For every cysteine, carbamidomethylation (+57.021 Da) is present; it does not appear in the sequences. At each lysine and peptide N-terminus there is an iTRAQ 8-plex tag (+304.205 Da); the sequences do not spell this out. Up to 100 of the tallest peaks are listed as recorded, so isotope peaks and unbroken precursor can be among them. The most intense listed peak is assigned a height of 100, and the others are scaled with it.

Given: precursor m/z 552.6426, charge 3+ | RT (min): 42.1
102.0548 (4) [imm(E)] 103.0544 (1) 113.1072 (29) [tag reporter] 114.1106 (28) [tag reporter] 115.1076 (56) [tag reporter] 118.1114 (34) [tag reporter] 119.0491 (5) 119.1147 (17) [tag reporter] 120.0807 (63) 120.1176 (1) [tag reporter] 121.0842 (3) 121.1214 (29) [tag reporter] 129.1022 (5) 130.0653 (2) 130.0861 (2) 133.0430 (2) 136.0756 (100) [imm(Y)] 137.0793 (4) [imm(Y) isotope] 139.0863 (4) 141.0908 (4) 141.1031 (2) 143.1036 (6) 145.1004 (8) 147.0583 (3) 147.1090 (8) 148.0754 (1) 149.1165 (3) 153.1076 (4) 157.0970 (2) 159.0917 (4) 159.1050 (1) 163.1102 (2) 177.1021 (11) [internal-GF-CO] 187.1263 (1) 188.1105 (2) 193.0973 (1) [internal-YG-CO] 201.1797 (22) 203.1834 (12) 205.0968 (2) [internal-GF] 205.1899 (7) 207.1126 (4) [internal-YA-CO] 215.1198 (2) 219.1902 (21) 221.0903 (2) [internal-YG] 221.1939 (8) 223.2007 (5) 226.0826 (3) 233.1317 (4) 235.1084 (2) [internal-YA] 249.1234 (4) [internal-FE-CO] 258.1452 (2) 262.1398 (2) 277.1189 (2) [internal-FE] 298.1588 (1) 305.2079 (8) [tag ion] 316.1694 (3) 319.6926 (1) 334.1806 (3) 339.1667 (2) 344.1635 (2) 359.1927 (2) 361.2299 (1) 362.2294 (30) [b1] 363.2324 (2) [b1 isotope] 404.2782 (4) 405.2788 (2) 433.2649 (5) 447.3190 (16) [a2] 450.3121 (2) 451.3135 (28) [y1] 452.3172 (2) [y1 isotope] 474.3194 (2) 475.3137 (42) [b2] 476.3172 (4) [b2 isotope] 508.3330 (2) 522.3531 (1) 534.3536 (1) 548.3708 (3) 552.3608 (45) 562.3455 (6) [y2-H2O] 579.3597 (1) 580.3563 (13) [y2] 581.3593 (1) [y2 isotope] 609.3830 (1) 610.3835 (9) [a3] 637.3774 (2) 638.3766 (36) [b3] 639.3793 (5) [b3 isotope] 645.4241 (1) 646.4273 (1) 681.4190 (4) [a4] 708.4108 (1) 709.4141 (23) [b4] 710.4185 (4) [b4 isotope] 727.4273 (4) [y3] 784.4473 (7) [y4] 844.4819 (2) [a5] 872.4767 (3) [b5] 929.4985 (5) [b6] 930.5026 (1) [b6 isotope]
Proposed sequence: GIYAYGFEK
Probability: 0.99
Calculated mass: 1654.9180 Da; Precursor error: -7.3 ppm; Backbone bonds with an ion: 8 of 8; Neutral mass: 1654.906 Da; Stretches of unproven order: none

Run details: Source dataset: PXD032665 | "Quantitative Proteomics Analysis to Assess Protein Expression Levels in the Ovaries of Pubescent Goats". Biological source: Capra hircus. Proteins were subjected to digestion with trypsin. Recorded on Q Exactive HF.